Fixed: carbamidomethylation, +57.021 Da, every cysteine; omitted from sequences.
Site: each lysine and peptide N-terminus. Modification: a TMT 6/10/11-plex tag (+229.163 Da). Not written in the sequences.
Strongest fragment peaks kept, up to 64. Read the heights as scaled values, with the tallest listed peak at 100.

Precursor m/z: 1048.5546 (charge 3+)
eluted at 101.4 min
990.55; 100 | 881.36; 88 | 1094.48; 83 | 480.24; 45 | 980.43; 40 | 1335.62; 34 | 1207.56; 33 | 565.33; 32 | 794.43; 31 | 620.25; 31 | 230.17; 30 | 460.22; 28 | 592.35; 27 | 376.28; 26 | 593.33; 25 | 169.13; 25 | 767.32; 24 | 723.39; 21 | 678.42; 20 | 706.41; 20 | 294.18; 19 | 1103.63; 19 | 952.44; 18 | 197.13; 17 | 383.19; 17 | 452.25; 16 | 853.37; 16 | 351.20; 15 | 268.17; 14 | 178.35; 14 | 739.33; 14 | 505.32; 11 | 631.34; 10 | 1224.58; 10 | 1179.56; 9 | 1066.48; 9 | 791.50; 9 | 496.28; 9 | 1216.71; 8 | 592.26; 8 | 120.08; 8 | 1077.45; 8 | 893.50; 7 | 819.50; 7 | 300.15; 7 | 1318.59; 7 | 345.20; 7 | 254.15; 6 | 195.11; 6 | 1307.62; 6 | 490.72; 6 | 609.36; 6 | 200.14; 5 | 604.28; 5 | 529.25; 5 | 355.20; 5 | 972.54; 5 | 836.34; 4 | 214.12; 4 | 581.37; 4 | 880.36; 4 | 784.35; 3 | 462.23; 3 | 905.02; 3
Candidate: DDCFNVNIQPPVGELLLPVAMSEK
Match confidence: almost certain, 99%
Mods: only the fixed ones; Formula: C134[13C]8H229N31[15N]2O42S2; Monoisotopic mass: 3142.6448 Da; Bonds covered: 18 of 23; Source protein: AP-3 complex subunit beta-1 (AP3B1, O00203); Position in protein: 968-991; Precursor neutral mass: 3142.642 Da; Order not shown by the fragments: P10-L15
Fragment matches: 120.08 Imm-F; 169.13 int. PV-CO; 195.11 int. PP; 197.13 int. PV; 214.12 int. NV; 230.17 cleaved tag; 254.15 int. PVG; 268.17 int. PVA; 294.18 int. PPV; 300.15 int. GEL; 345.20 b(1); 351.20 int. PPVG; 376.28 y(1); 383.19 int. PVGE; 460.22 b(2); 480.24 int. PPVGE; 496.28 int. PVGEL; 505.32 y(2); 592.26 a(3); 592.35 y(3); 593.33 int. PPVGEL; 609.36 int. PVGELL; 620.25 b(3); 723.39 y(4); 739.33 a(4); 767.32 b(4); 794.43 y(5); 853.37 a(5); 881.36 b(5); 893.50 y(6); 905.02 y(15)++; 952.44 a(6); 972.54 y(7)-H2O; 980.43 b(6); 990.55 y(7); 1066.48 a(7); 1077.45 b(7)-NH3; 1094.48 b(7); 1103.63 y(8); 1179.56 a(8); 1207.56 b(8); 1216.71 y(9); 1307.62 a(9); 1318.59 b(9)-NH3; 1335.62 b(9)

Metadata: Species in the dataset: Homo sapiens and Mus musculus. The sample: material: patient-derived xenograft tumor; clinical group: ER-positive breast cancer; fraction: 05. The digestion used trypsin. Instrument: LTQ Orbitrap, HCD.